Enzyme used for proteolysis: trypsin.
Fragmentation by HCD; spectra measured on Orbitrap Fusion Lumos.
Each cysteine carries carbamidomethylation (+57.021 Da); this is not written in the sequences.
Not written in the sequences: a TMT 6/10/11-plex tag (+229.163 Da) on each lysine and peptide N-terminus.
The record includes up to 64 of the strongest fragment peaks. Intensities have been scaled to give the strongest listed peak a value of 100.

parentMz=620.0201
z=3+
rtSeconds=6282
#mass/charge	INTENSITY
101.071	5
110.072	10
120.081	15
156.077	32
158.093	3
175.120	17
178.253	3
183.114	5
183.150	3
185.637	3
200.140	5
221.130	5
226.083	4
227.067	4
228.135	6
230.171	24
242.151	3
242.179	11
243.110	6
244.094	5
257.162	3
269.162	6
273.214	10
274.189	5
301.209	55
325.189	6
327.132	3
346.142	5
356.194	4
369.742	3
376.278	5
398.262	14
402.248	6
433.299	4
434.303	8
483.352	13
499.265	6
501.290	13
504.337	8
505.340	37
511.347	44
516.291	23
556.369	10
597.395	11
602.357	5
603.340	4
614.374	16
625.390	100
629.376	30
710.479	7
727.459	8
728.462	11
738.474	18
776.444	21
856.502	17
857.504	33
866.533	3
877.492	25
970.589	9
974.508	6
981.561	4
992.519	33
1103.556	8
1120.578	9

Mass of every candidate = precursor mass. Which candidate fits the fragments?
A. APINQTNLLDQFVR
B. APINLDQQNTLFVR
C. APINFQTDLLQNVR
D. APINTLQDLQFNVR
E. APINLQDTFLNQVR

APINLQDTFLNQVR (E). b and y ions matched to peaks: 6 for A, 10 for B, 8 for C, 7 for D and 16 for E.

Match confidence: 0.99
Peaks accounted for:
imm(Q): 101.071
imm(F): 120.081
y1-NH3: 158.093
y1: 175.120
internal-IN-CO: 200.140
internal-IN: 228.135
whole tag: 230.171
internal-LQ: 242.151
internal-NQ: 243.110
internal-QD: 244.094
y2-NH3: 257.162
a1: 273.214
y2: 274.189
b1: 301.209
internal-PIN: 325.189
internal-NLQ: 356.194
b2: 398.262
y3: 402.248
a3: 483.352
y4-NH3: 499.265
b3: 511.347
y4: 516.291
a4: 597.395
b4: 625.390
y5: 629.376
a5: 710.479
b5: 738.474
y6: 776.444
b6: 866.533
y7: 877.492
y8-H2O: 974.508
b7: 981.561
y8: 992.519
y9-NH3: 1103.556
y9: 1120.578